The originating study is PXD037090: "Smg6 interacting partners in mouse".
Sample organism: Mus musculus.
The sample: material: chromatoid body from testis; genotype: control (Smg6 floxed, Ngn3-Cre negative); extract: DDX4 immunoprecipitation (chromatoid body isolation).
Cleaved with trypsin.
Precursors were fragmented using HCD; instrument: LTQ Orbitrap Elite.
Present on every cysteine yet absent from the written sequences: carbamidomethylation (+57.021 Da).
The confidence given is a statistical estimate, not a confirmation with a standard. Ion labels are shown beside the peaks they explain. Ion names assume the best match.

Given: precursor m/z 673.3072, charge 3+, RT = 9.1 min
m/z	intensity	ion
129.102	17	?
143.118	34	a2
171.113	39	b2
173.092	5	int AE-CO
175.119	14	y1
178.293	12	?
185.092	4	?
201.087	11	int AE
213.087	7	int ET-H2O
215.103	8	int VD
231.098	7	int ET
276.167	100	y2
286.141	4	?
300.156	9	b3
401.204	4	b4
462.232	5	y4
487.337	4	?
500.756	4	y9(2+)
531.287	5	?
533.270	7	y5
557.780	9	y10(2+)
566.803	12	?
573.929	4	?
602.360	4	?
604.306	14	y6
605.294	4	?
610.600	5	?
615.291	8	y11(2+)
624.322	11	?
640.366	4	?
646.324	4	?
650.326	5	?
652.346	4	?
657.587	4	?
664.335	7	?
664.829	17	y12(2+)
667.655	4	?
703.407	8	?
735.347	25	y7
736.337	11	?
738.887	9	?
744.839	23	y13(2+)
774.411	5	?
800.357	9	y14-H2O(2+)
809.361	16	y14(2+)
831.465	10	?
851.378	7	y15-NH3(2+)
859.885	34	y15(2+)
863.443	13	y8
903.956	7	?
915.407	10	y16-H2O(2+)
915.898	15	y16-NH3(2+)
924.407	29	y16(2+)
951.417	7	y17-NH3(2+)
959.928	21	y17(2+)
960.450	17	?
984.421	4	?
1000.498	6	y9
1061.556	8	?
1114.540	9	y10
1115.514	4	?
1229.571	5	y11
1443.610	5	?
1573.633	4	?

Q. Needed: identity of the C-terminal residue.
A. It is arginine (R).

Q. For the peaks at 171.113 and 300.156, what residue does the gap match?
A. Subtraction gives 129.043, which matches the residue mass of glutamate (E) (129.043).

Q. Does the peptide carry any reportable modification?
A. No, there is none to report.

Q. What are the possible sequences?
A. VAETECVDNHKMAAADTR (99%)

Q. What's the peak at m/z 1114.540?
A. mz=1114.540; ion=y10; description=the last 10 residues (NHKMAAADTR), charge 1+